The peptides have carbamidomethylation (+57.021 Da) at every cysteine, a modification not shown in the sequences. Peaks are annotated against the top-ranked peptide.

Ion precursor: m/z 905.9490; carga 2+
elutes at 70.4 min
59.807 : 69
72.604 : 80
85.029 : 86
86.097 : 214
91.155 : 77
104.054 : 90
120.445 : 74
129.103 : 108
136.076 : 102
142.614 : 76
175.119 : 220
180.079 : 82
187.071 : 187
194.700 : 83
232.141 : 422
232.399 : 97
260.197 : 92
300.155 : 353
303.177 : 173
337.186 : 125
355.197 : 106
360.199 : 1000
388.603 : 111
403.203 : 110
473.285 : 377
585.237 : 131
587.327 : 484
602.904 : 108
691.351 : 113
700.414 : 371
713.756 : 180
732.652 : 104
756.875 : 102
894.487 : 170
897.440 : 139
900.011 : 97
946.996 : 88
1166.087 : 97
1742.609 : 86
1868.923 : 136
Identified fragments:
ion	m/z
imm L/I	86.097
imm M	104.054
y1	175.119
b2	187.071
y2	232.141
b3	300.155
y3	303.177
y4	360.199
y5	473.285
b6-NH3	585.237
y6	587.327
y7	700.414
y9	894.487
p-NH3++	897.440
Peptide matches: {"EGLMGNSEVGHLNIGAGR": "very strong"}
Monoisotopic mass: 1809.8792 Da
Explained intensity: 63%
Backbone bonds with an ion: 10 of 17
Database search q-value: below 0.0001
Source protein: 2,3-bisphosphoglycerate-independent phosphoglycerate mutase (CNAG_06900, J9VL33)
Residues: 77-94
Organism: Cryptococcus neoformans
Observed mass: 1809.883 Da
Order not fixed by the main ion series: E1-G2, M4-V9, G10-H11

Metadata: Organism(s): Cryptococcus neoformans VNI. Cleavage enzyme: trypsin. Instrument of acquisition: Q Exactive HF.